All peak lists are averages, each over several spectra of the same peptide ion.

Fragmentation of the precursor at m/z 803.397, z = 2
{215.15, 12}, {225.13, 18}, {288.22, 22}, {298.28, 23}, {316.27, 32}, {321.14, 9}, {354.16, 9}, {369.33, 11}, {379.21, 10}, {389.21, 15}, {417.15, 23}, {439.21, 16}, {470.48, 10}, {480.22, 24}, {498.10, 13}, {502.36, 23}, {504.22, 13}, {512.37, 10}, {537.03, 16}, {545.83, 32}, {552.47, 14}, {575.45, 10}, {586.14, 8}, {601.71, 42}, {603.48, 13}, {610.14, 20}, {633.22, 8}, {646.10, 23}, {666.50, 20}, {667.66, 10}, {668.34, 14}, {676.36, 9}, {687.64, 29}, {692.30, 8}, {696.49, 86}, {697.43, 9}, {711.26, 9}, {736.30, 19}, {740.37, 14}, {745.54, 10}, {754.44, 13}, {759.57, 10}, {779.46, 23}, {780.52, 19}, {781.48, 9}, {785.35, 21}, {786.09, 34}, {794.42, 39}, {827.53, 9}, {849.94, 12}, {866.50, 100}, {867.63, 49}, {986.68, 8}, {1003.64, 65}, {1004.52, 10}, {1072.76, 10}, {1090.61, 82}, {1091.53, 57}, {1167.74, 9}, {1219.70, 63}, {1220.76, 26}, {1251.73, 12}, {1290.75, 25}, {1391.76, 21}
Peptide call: VDTAESHSLNLTYR, firm, 99%
Mods: none
Formula: C68H108N20O25
Theoretical neutral mass: 1604.7794 Da
Share of listed intensity explained: 65%
Bond coverage: 10 of 13
Species: Escherichia coli
What each peak is: 866.50 (y7+), 696.49 (y12++), 1090.61 (y9+), 1003.64 (y8+), 1219.70 (y10+), 1091.53 (y9+ 13C), 867.63 (y7+ 13C), 794.42 (parent-H2O++), 545.83 (y9++), 316.27 (b3+), 1220.76 (y10+ 13C), 1290.75 (y11+), 502.36 (y8++), 298.28 (b3-H2O+), 646.10 (y11++), 779.46 (y6+), 288.22 (a3+), 1391.76 (y12+), 666.50 (y5+), 439.21 (y3+), 552.47 (y4+), 740.37 (b7+), 603.48 (b6+), 1251.73 (b12-NH3+), 215.15 (b2+), 369.33 (b4-H2O+), 667.66 (y5+ 13C), 1004.52 (y8+ 13C), 1167.74 (b11+), 827.53 (b8+)

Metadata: Organism of origin: Escherichia coli. Fragmentation used: HCD. Fragments were measured at unit resolution, so match them within 0.5 m/z.